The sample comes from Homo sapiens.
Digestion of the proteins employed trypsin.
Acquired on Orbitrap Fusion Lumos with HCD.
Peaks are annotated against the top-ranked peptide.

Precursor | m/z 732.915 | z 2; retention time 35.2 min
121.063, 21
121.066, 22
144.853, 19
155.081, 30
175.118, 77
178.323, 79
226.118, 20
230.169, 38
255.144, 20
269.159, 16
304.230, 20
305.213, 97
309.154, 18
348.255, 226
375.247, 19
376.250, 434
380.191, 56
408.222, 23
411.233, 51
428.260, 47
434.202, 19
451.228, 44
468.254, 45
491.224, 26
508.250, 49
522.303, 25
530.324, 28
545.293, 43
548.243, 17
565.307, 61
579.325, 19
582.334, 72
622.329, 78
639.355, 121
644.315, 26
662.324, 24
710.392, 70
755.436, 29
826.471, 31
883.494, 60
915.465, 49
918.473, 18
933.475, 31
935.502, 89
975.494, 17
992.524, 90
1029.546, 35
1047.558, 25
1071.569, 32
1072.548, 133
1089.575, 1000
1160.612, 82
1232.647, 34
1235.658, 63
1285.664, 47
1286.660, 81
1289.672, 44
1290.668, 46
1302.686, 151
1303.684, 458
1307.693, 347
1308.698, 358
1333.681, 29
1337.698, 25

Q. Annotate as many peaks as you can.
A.
175.12  y1 +R
428.26  y4 +PGV
582.33  y6 +PG
639.36  y7 +G
710.39  y8 +A
935.50  y10 +PQ
468.25  y10 2+
992.52  y11 +G
1089.58  y12 +P
545.29  y12 2+
376.25  b1 +[+304.2071]-A
530.32  b3 +PG
755.44  b5 +PQ
826.47  b6 +A
883.49  b7 +G
411.23  y4-NH3
565.31  y6-NH3
622.33  y7-NH3
918.47  y10-NH3
975.49  y11-NH3
1072.55  y12-NH3
348.26  a1
155.08  PG internal
226.12  PQ internal
309.15  GPGP internal
380.19  PGPQ internal
408.22  PGPGV internal
451.23  PGPQA internal
508.25  PGPQAG internal
305.21  intact tag

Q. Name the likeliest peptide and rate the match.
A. [+304.2071]-APGPQAGPGPGVR (confident)